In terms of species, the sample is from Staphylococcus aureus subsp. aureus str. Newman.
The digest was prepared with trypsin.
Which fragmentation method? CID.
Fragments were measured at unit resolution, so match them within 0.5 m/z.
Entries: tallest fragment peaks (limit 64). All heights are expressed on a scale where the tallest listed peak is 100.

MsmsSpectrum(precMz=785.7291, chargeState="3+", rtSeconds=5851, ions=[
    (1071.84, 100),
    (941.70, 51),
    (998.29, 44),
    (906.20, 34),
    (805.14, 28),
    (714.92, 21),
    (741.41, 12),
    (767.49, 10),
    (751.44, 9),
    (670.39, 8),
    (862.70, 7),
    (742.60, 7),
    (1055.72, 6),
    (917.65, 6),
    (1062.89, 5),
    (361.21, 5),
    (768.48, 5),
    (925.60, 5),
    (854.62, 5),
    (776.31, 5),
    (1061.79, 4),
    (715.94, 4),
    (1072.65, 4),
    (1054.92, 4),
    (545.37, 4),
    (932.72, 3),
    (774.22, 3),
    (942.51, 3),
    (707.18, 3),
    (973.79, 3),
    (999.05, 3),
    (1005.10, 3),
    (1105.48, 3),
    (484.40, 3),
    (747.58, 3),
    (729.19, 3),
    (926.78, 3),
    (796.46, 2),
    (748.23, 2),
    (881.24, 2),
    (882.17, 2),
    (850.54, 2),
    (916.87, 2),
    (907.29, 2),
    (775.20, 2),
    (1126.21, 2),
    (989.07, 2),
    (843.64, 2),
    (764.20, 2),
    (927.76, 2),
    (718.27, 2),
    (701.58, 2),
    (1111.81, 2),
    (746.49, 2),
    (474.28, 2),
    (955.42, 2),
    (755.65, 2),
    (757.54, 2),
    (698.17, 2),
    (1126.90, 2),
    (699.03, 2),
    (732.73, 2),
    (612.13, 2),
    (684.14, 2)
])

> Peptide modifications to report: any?
No, none.

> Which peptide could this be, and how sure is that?
NVFLASDPDREGEAIAWHLSK (99%)

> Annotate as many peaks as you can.
1071.84 = y19^2 | 941.70 = y17^2 | 998.29 = y18^2 | 906.20 = y16^2 | 805.14 = y14^2 | 714.92 = y19^3 | 741.41 = y6 | 751.44 = b14^2 | 670.39 = y5 | 862.70 = y15^2 | 742.60 = y6 M+1 | 361.21 = b3 | 925.60 = y8 | 854.62 = y7 | 545.37 = b5 | 1005.10 = b18^2 | 484.40 = y4 | 926.78 = y8 M+1 | 843.64 = b16^2 | 474.28 = b4

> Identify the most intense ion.
m/z 1071.84 is identified as y19^2, representing the last 19 residues (FLASDPDREGEAIAWHLSK), charge 2+.

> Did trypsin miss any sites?
1 in total, after R10.

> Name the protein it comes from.
DNA topoisomerase 1 (topA, Q06AK7), residues 76 to 96; it is shared, with other genes numbering 2.